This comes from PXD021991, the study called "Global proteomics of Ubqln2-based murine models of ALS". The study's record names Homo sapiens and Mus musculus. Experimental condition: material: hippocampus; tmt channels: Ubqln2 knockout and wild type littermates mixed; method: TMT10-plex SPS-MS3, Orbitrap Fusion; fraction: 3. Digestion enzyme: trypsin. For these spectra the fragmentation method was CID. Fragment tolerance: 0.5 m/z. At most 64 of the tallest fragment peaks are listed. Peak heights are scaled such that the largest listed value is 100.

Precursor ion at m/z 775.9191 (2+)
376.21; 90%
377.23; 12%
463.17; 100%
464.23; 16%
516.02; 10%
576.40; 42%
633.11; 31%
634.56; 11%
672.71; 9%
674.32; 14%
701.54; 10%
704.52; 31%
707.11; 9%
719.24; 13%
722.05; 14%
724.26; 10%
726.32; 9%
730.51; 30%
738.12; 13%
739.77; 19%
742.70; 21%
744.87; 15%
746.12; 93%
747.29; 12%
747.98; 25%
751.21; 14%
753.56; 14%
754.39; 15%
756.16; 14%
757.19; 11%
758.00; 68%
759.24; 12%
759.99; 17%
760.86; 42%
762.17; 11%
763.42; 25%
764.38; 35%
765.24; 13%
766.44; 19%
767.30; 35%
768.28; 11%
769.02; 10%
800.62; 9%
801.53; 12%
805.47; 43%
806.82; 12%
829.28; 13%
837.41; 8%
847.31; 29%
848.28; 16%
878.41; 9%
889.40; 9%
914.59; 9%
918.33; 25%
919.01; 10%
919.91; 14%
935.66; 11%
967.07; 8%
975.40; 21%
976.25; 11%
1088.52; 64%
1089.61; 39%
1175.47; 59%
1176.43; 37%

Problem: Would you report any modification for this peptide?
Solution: Yes, the peptide has acetylation on the N-terminus and a TMT 6/10/11-plex tag on K12.

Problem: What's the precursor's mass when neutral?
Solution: 1549.824 Da; that is (m/z − 1.00728) times 2.

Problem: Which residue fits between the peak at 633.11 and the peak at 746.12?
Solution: The distance between the peaks is 113.01, which fits the residue mass of leucine or isoleucine (L/I), 113.08.

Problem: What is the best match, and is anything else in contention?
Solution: {"(ac)-MDSSAVITQISK(tmt)": "confident"}

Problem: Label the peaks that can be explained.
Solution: 463.17 is y_2 or b_4, 746.12 is b_7, 376.21 is y_1, 1088.52 is y_8 or b_10, 1175.47 is b_11 or y_9, 805.47 is y_5, 576.40 is y_3, 704.52 is y_4, 633.11 is b_6, 847.31 is b_8, 918.33 is y_6, 975.40 is b_9, 848.28 is b_8 13C, 829.28 is b_8-H2O, 377.23 is y_1 13C, 747.29 is b_7 13C, 976.25 is b_9 13C, 516.02 is b_5-H2O

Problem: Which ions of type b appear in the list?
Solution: b6, b7, b8 and b9.

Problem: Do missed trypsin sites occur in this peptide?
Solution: It has none.

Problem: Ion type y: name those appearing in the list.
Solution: y1, y3, y4, y5 and y6.

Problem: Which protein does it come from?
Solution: Carboxy-terminal domain RNA polymerase II polypeptide A small phosphatase 1 (CTDSP1, Q9GZU7, Homo sapiens), residues 1 to 12 (other genes whose proteins hold it: 1).